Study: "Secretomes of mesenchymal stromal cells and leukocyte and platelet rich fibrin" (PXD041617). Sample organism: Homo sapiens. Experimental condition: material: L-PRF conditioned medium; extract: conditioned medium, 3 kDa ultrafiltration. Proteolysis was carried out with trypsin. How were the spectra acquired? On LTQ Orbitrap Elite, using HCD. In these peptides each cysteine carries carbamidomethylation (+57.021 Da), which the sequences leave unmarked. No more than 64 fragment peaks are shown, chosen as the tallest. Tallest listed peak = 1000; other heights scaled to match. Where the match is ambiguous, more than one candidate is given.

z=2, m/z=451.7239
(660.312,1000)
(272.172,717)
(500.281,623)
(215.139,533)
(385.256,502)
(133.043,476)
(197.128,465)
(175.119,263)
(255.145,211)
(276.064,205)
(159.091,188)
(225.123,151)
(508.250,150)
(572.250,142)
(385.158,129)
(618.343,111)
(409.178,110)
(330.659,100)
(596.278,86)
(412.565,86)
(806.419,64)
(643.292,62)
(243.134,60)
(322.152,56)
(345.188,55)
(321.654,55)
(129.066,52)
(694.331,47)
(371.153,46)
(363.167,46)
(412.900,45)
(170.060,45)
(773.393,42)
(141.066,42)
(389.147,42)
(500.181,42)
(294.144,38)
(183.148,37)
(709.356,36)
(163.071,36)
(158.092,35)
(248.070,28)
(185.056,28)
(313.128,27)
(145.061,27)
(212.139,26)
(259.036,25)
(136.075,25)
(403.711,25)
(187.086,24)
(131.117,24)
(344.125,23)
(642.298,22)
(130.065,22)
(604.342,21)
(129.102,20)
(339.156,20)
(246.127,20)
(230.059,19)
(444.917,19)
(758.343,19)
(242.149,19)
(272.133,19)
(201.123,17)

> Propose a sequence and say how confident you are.
ELCDIPR
Est. probability: 99%
Close rivals: none found

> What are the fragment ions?
C(cam) immonium: 133.043
y1-NH3: 158.092
y1: 175.119
a2: 215.139
b2-H2O: 225.123
b2: 243.134
int(CD-CO): 248.070
y2-NH3: 255.145
y2: 272.172
int(CD): 276.064
y5-H2O++: 321.654
y5++: 330.659
y3: 385.256
int(LCD): 389.147
b4-H2O: 500.181
y4: 500.281
y5-H2O: 642.298
y5-NH3: 643.292
y5: 660.312
y6: 773.393